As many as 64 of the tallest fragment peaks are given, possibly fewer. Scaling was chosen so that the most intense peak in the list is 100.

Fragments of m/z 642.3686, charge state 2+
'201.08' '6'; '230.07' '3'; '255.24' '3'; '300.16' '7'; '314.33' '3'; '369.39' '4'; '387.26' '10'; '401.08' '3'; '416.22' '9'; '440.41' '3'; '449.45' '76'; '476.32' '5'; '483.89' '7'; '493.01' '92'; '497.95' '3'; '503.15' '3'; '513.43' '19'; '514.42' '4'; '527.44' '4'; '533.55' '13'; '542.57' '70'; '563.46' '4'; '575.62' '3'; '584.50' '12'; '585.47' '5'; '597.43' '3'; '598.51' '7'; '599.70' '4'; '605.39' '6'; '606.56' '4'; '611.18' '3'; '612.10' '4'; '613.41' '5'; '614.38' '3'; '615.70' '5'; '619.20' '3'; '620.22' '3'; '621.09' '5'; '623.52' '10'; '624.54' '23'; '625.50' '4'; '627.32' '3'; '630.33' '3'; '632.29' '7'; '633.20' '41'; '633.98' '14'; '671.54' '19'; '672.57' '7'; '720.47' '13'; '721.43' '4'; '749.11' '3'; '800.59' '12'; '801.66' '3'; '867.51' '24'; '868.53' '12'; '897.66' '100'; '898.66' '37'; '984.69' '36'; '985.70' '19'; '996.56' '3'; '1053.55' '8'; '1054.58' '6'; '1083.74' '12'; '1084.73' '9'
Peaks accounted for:
416.22	y3
513.43	y4
584.50	y5
671.54	y6
800.59	y7
897.66	y8
449.45	y8++
984.69	y9
493.01	y9++
1083.74	y10
542.57	y10++
201.08	b2
300.16	b3
387.26	b4
613.41	b6
533.55	y10-H2O++
369.39	b4-H2O
633.20	precursor-H2O++
514.42	y4 M+1
672.57	y6 M+1
801.66	y7 M+1
898.66	y8 M+1
985.70	y9 M+1
1084.73	y10 M+1
Ranked matches:
  SIVSPESAPIKR	0.99
PTMs: none; Molecular formula: C56H98N16O18; Mass error: -1.4 ppm; Explained intensity: 72%; Cleavages seen: 8 of 11; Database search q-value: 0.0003; Measured neutral mass: 1282.723 Da

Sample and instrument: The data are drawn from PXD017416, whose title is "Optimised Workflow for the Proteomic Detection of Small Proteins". Sample source (organism): Bacillus subtilis subsp. subtilis str. 168. Conditions of this sample: strain: 168 trp+; material: cells (intracellular proteins); extract: Arg-C digest; method: LTQ Orbitrap Elite, CID. Fragmented by CID. Fragment m/z values are accurate only to about 0.5.